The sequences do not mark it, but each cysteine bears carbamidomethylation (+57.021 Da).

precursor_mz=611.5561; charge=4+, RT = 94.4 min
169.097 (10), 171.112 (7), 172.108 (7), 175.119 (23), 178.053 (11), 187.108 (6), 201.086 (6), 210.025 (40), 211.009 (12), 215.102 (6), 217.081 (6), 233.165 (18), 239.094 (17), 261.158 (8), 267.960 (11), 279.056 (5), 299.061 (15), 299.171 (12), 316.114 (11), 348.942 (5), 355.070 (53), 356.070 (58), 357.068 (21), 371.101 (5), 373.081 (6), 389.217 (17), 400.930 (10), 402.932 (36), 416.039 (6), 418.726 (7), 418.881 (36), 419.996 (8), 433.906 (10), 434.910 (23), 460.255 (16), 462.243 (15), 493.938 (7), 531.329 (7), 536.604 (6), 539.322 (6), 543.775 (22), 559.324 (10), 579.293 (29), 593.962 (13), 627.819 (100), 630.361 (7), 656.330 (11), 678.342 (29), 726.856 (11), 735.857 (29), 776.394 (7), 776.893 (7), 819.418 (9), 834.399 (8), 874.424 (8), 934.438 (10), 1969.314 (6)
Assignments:
175.12 y1
418.73 y7²⁺
462.24 y8²⁺
543.78 y9²⁺
579.29 y10²⁺
627.82 y11²⁺
418.88 y11³⁺
678.34 y12²⁺
735.86 y13²⁺
261.16 b2
389.22 b3
460.26 b4
559.32 b5
630.36 b6
874.42 b8
819.42 y7-NH3
726.86 y13-H2O²⁺
934.44 y17-NH3²⁺
233.17 a2
531.33 a5
169.10 int(PA)
171.11 int(AV)
187.11 int(DV-CO)
201.09 int(AE)
215.10 int(DV)
217.08 int(DT)
299.17 int(QAV)
316.11 int(AED)
ID: FLQAVAEDVDTPAYSPAERAHR 99%
Mods: none
Formula: C107H163N31O35
Precursor error: +1.0 ppm
Share of listed intensity explained: 52%

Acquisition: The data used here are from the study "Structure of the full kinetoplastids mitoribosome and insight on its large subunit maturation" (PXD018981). The study covers Leishmania tarentolae and Trypanosoma cruzi cruzi. The sample was digested using trypsin. The spectra were recorded on Q Exactive.